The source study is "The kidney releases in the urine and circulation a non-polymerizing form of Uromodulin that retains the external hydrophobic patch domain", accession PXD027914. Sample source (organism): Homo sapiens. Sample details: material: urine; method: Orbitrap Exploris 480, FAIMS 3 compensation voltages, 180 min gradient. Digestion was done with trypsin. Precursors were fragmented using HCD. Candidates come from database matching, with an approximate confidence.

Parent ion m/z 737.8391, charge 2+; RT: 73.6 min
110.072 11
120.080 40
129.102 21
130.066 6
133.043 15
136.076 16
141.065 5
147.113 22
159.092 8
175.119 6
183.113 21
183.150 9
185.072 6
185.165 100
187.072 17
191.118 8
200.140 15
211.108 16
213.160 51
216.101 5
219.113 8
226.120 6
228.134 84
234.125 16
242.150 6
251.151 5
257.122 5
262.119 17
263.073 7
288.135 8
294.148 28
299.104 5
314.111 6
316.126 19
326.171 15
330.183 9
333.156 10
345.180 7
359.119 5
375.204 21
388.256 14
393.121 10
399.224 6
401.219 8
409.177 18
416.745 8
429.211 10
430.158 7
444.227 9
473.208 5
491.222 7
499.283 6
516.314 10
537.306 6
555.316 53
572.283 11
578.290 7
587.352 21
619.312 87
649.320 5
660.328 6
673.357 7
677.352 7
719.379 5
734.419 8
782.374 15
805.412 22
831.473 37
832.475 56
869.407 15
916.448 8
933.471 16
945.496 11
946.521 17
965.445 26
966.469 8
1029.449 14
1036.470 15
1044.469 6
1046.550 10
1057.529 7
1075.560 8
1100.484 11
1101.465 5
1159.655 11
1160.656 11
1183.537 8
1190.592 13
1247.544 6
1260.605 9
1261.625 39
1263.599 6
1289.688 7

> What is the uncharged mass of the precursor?
The m/z less the proton mass (1.00728), all multiplied by 2, is 1473.664 Da.

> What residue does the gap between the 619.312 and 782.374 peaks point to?
The observed gap, 163.062, agrees with the residue mass of tyrosine (Y), 163.063.

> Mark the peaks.
147.113 = y(1) +K | 294.148 = y(2) +M(ox) | 409.177 = y(3) +D | 619.312 = y(5) +PL | 782.374 = y(6) +Y | 869.407 = y(7) +S | 1100.484 = y(9) +AC(cam) | 1247.544 = y(10) +F | 228.134 = b(2) +IN | 375.204 = b(3) +F | 129.102 = y(1)-H2O | 555.316 = y(5)-CH4SO | 805.412 = y(7)-CH4SO | 965.445 = y(8)-CH4SO | 1036.470 = y(9)-CH4SO | 1183.537 = y(10)-CH4SO | 211.108 = b(2)-NH3 | 429.211 = b(4)-NH3 | 200.140 = a(2) | 326.171 = internal PLD | 333.156 = internal NFA | 473.208 = internal PLDM(ox) | 120.080 = imm. F | 133.043 = imm. C(cam) | 136.076 = imm. Y

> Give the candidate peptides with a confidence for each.
INFAC(cam)SYPLDM(ox)K
ID confidence: secure